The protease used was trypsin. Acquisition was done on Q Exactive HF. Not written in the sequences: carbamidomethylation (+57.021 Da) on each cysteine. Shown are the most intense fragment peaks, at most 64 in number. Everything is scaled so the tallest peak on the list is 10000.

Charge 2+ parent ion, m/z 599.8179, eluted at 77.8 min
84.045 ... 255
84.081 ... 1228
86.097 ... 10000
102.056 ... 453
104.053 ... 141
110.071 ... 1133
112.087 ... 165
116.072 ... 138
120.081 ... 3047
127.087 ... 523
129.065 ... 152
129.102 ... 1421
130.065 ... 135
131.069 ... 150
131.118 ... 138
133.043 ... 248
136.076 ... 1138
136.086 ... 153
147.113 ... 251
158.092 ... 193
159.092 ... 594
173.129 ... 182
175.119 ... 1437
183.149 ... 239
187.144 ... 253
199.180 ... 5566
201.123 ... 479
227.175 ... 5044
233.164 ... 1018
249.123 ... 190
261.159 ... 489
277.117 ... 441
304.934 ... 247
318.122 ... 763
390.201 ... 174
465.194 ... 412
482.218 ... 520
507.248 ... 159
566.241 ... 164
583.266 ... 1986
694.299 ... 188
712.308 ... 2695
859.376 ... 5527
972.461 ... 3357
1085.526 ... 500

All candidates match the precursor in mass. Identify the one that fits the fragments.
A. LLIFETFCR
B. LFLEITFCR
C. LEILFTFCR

Best fit: A
How many b and y ions match? 7 for A, 5 for B and 4 for C.

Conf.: 0.99
Annotation: Imm-E-18 (84.05) | Imm-L/I (86.10) | Imm-E (102.06) | Imm-R-17 (112.09) | Imm-F (120.08) | Imm-C(cam) (133.04) | y1-17 (158.09) | y1 (175.12) | a2 (199.18) | b2 (227.18) | internal IF-28 (233.16) | internal TF (249.12) | internal IF (261.16) | internal FE (277.12) | y2-17 (318.12) | internal IFE (390.20) | y3-17 (465.19) | y3 (482.22) | y4-17 (566.24) | y4 (583.27) | y5-18 (694.30) | y5 (712.31) | y6 (859.38) | y7 (972.46)